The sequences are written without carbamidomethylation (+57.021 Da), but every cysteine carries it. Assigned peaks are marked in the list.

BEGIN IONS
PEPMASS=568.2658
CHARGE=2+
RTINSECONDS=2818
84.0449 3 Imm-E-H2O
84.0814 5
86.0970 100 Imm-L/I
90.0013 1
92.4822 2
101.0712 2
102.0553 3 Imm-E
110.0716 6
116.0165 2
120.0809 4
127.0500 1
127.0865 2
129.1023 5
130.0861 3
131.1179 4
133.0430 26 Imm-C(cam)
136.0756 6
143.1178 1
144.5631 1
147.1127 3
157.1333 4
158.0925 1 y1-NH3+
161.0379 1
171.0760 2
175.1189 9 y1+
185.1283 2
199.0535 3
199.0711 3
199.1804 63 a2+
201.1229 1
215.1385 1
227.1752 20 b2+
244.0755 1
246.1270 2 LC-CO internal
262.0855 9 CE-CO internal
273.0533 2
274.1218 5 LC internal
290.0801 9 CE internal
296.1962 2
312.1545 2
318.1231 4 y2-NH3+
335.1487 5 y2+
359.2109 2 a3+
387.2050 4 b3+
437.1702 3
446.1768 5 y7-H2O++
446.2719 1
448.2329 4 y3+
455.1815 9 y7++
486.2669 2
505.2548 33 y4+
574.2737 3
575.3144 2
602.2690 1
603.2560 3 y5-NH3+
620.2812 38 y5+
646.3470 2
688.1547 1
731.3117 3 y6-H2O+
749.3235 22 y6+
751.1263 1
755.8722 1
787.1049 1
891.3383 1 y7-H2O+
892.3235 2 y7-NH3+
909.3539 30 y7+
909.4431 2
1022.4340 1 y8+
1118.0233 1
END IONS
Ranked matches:
1) LLCEN[Deamidated]GLCR: 99%
Monoisotopic mass: 1134.5162 Da
Mass error: +0.8 ppm
Explained intensity: 82%
Protein's organism: Dicentrarchus labrax
Measured neutral mass: 1134.517 Da

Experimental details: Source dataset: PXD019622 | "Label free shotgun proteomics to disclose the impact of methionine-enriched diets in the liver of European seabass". Biological source: Dicentrarchus labrax. Sample details: material: liver; time: 85 days of feeding. Digestion: trypsin. Source instrument: Q Exactive.